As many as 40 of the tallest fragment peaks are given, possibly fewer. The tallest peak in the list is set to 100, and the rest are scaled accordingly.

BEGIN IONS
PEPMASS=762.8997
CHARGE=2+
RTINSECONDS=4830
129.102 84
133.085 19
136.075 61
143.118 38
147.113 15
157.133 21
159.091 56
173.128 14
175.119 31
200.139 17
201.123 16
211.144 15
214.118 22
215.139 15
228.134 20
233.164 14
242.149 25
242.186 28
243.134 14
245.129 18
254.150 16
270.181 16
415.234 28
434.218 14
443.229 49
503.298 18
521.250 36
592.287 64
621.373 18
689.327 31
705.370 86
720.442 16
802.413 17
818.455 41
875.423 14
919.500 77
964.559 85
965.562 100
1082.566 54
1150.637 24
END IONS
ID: [-17.0265]-QALFYTLLASC[+57.0215]VR (confidence 0.99)
PTMs: cyclisation to pyroglutamate on the N-terminus and carbamidomethylation on C11
Mass error: +2.8 ppm
Explained intensity: 45%
Bonds covered: 8 of 12
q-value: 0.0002
Measured neutral mass: 1523.785 Da
Stretches of unproven order: Q1-F4, C11-V12
Peaks accounted for:
705.370  y6
919.500  y8
592.287  y5
136.075  imm(Y)
1082.566  y9
443.229  b4
818.455  y7
521.250  y4
689.327  b6-H2O
175.119  y1
415.234  a4
802.413  b7-H2O
215.139  int. TL
434.218  y3

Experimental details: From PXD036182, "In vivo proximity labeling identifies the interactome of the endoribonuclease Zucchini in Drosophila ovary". The sample was sourced from Drosophila melanogaster. Experimental condition: material: ovary; genotype: transgenic Zucchini-TurboID; treatment: bait: Zucchini-TurboID; extract: streptavidin-enriched biotinylated peptides. Proteins were cut into peptides with trypsin. Fragmentation by HCD; spectra measured on Orbitrap Eclipse.